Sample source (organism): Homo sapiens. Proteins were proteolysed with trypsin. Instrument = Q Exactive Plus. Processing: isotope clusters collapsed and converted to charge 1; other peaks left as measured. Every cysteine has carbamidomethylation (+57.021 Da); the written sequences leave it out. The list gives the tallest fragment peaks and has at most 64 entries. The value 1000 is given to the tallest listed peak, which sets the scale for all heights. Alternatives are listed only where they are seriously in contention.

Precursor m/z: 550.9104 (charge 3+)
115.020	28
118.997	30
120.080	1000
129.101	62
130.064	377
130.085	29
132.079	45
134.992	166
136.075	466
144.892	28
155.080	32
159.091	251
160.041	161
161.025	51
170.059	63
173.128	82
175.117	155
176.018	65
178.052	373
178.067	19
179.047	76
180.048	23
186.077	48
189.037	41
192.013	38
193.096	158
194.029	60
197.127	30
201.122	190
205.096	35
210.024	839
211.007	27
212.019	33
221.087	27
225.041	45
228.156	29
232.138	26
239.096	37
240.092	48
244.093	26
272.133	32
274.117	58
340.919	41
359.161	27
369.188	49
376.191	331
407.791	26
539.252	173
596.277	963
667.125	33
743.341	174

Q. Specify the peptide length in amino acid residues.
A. 13 residues.

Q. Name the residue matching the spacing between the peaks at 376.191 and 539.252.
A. Delta = 163.061; match: tyrosine (Y) (residue mass 163.063).

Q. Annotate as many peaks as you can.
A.
m/z 175.12: y1+
m/z 376.19: y3+
m/z 539.25: y4+
m/z 596.28: y5+
m/z 743.34: y6+
m/z 201.12: b2+
m/z 272.13: y2-NH3+
m/z 359.16: y3-NH3+
m/z 369.19: b3-H2O+
m/z 173.13: a2+
m/z 205.10: internal FG
m/z 274.12: internal SW
m/z 120.08: imm F
m/z 136.08: imm Y
m/z 159.09: imm W

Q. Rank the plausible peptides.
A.
1) ISWYDNEFGYSNR, 99%

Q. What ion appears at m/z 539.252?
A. The ion y4+ accounts for m/z 539.252: the last 4 residues (YSNR), charge 1+.

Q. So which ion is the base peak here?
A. Ion: imm F. m/z: 120.080. Corresponds to the immonium ion of phenylalanine.

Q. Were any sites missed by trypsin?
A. No, none.

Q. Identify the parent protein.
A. Glyceraldehyde-3-phosphate dehydrogenase (GAPDH, P04406), residues 311 to 323.